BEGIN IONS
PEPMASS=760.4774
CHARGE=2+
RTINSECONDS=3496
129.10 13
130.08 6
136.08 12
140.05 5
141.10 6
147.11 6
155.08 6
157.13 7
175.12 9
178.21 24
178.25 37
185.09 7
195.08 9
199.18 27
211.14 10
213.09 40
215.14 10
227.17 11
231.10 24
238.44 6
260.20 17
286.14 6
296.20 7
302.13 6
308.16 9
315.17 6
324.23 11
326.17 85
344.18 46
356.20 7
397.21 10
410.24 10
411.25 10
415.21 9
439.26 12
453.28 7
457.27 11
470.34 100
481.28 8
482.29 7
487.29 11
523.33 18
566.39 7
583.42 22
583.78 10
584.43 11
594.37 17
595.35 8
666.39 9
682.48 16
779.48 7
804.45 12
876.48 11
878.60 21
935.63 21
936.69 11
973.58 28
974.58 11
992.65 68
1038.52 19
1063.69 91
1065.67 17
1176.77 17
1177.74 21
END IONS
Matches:
- ETLIAGGPVVLPLLK (secure, 99%)
Calculated monoisotopic mass: 1518.9385 Da
Precursor mass error: +1.1 ppm
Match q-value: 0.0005
Stretches of unproven order: E1-T2, P8-V9, P12-L13
Fragment annotation:
ion	m/z
y1	147.11
y2	260.20
y4	470.34
y5	583.42
y6	682.48
y8	878.60
y9	935.63
y10	992.65
y11	1063.69
y12	1176.77
b2	231.10
b3	344.18
b4	457.27
y1-H2O	129.10
y1-NH3	130.08
y5-NH3	566.39
b2-H2O	213.09
b3-H2O	326.17
b4-H2O	439.26
internal-LI-CO	199.18
internal-LP	211.14
internal-TL	215.14
internal-LI	227.17
internal-PVV	296.20
internal-LPL	324.23

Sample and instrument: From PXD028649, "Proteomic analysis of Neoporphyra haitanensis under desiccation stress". Organism of origin: Pyropia haitanensis. Sample details: material: thalli; treatment: desiccation to 5% relative water content. Enzyme used for proteolysis: trypsin. Fragmentation was carried out by HCD, with Orbitrap Fusion Lumos as the instrument.